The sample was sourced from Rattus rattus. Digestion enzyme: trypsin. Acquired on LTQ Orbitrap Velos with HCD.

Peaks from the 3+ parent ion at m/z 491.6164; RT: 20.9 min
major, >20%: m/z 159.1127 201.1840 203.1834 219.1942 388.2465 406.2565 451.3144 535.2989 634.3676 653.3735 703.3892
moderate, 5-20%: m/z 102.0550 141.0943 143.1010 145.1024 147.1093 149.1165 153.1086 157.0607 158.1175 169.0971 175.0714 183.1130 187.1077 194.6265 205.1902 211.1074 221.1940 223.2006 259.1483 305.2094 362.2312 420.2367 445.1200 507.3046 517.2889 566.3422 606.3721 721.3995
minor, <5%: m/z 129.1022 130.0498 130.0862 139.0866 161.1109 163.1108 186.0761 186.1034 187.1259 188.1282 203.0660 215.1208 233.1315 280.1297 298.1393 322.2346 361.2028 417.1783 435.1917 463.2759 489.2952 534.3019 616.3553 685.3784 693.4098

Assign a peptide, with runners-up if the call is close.
[iTRAQ8plex]-TEVSVSDK[iTRAQ8plex]
Conf.: 99%

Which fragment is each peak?
  535.2989 b2
  703.3892 b4-H2O
  451.3144 y1
  159.1127 int. VS-CO
  653.3735 y3
  406.2565 b1
  634.3676 b3
  517.2889 b2-H2O
  721.3995 b4
  566.3422 y2
  507.3046 a2
  187.1077 int. VS
  305.2094 cleaved tag
  420.2367 y5^2+
  606.3721 a3
  102.0550 immonium E
  169.0971 int. VS-H2O
  175.0714 int. SD-CO
  693.4098 a4
  203.0660 int. SD
  616.3553 b3-H2O

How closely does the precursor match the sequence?
Theoretical m/z = 491.6187, thus error = -4.7 ppm.

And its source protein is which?
N-acylneuraminate cytidylyltransferase (Cmas, P69060, Rattus norvegicus), residues 341 to 348.

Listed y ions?
y1, y2, y3 and y5.